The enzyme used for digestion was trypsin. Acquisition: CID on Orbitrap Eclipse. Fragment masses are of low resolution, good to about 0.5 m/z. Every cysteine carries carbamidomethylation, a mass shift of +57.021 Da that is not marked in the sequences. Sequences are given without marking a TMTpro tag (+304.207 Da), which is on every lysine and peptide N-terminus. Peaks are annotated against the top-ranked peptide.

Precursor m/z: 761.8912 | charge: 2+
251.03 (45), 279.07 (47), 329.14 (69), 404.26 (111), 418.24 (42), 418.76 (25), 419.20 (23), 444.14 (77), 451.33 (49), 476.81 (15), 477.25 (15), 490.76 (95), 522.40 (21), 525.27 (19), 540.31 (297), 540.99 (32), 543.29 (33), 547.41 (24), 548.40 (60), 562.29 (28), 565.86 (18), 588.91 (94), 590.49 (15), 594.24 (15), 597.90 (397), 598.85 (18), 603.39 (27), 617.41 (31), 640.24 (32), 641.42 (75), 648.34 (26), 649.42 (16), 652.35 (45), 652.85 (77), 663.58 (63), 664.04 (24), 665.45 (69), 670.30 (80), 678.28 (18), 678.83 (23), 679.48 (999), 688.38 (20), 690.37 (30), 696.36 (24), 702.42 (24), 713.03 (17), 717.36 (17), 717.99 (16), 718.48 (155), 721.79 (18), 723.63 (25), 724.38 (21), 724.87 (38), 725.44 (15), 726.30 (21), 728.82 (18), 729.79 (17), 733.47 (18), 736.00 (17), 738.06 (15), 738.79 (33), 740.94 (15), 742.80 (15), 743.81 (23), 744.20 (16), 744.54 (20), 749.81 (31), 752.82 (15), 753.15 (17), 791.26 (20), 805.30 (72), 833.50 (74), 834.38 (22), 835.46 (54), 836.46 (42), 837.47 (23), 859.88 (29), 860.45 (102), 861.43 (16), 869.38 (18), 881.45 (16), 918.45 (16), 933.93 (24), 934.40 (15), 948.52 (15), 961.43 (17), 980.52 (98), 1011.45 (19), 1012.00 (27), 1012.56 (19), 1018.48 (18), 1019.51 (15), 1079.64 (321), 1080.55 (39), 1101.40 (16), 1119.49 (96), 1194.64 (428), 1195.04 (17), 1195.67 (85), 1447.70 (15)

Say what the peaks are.
- y_2, 329.14
- b_1, 404.26
- y_3, 444.14
- y_4, 543.29
- b_3, 562.29
- b_5, 718.48
- y_6, 805.30
- b_6, 833.50
- b_6 M+1, 834.38
- b_7, 980.52
- b_8, 1079.64
- b_8 M+1, 1080.55
- y_10, 1119.49
- b_9, 1194.64

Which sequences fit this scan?
VGTGVDFVDYF
Assignment confidence: almost certain
Next best: none in contention

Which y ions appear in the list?
y2, y3, y4, y6 and y10.

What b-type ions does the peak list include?
b1, b3, b5, b6, b7, b8 and b9.